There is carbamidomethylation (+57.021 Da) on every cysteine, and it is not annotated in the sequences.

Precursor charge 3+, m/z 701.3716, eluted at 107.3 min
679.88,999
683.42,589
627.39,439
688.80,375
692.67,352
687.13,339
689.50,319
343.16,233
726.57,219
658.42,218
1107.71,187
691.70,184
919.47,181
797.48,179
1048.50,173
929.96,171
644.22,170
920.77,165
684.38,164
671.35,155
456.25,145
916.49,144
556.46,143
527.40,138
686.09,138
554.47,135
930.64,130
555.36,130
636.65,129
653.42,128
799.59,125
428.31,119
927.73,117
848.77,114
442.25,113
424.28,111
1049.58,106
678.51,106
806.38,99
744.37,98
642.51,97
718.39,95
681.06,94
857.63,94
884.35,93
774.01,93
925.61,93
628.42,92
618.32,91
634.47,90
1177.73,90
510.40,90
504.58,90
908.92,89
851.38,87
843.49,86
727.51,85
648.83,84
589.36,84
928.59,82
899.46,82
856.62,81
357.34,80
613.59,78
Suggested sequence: [Carbamyl]-EYWRQLEEQAVAAKLPK, 0.75 or other, 0.25
Fragment annotation: 357.34 [y_3] | 556.46 [y_5] | 627.39 [y_6] | 726.57 [y_7] | 797.48 [y_8] | 925.61 [y_9] | 648.83 [y_12^2] | 884.35 [y_15^2] | 678.51 [b_4] | 806.38 [b_5] | 919.47 [b_6] | 1048.50 [b_7] | 1177.73 [b_8] | 589.36 [b_8^2] | 653.42 [b_9^2] | 688.80 [b_10^2] | 774.01 [b_12^2] | 929.96 [b_15^2] | 679.88 [b_10-H2O^2] | 628.42 [y_6 isotope] | 727.51 [y_7 isotope] | 1049.58 [b_7 isotope]

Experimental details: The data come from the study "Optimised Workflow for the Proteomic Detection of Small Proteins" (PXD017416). Organism of origin: Bacillus subtilis subsp. subtilis str. 168. Proteins were proteolysed with trypsin. Ion dissociation was performed by CID. Fragment masses are of low resolution, good to about 0.5 m/z.